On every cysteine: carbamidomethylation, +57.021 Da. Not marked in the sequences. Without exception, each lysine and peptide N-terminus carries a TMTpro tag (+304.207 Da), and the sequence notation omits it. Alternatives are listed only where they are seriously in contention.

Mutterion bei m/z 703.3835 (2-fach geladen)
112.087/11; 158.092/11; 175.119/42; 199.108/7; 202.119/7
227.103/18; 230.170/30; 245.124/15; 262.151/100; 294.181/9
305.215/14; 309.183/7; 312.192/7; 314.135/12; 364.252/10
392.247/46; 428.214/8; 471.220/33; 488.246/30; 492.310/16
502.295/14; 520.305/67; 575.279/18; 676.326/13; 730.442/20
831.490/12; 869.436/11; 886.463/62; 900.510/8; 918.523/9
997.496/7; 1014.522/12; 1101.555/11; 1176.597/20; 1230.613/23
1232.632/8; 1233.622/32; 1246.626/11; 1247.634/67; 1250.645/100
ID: SQPLTSPESR
Confidence: high
Alternatives: none
PTMs: only the fixed ones
Calculated monoisotopic mass: 1404.7533 Da
Precursor error: -0.6 ppm
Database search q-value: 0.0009
Protein's organism: Homo sapiens
Observed mass: 1404.752 Da
Peak annotations: 112.087 (imm(R-NH3)), 158.092 (y1-NH3), 175.119 (y1), 199.108 (int. PE-CO), 227.103 (int. PE), 245.124 (y2-NH3), 262.151 (y2), 294.181 (int. PLT-H2O), 305.215 (whole tag), 312.192 (int. PLT), 314.135 (int. SPE), 364.252 (a1), 392.247 (b1), 471.220 (y4-NH3), 488.246 (y4), 492.310 (a2), 502.295 (b2-H2O), 520.305 (b2), 575.279 (y5), 676.326 (y6), 730.442 (b4), 831.490 (b5), 869.436 (y8-NH3), 886.463 (y8), 900.510 (b6-H2O), 918.523 (b6), 997.496 (y9-NH3), 1014.522 (y9)

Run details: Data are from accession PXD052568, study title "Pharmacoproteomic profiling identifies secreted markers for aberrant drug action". Derived from Homo sapiens. Secretome or cell samples prepared by SP3 with trypsin/LysC digestion, TMT or TMTpro labelling, and high-pH reversed-phase fractionation. Nano-LC C18 (50 cm) separation, data-dependent HCD on Q Exactive or Orbitrap Fusion Lumos. Sample conditions: strain: HepaRG. Digestion: trypsin.